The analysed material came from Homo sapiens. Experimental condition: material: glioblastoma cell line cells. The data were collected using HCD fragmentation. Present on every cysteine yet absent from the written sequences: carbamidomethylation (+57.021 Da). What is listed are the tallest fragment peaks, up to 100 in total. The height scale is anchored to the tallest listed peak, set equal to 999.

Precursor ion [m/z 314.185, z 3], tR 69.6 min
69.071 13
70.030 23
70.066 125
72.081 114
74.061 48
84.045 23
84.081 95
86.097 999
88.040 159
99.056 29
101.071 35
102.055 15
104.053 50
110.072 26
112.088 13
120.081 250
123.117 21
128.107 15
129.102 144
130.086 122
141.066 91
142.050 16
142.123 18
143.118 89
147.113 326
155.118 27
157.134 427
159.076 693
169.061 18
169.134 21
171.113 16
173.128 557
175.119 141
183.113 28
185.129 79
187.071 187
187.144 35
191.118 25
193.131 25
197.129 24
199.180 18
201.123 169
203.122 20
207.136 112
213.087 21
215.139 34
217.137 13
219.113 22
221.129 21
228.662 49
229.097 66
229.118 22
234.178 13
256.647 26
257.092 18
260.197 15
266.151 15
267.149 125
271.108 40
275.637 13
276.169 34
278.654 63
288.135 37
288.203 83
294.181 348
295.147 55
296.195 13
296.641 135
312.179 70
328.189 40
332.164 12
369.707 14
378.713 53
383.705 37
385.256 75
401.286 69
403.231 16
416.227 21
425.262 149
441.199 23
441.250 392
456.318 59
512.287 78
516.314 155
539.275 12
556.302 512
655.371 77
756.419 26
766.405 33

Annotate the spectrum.
y1 175.119
y2 312.179
y3 425.262
y4 556.302
y4^2 278.654
y5 655.371
y5^2 328.189
y6 756.419
y6^2 378.713
b2 185.129
y4-NH3 539.275
y6-H2O^2 369.707
a2 157.134
internal-TVM 332.164
V immonium 72.081
T immonium 74.061
L/I immonium 86.097
M immonium 104.053
H immonium 110.072
R-NH3 immonium 112.088

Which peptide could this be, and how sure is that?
{"ALTVMLHR": 0.99}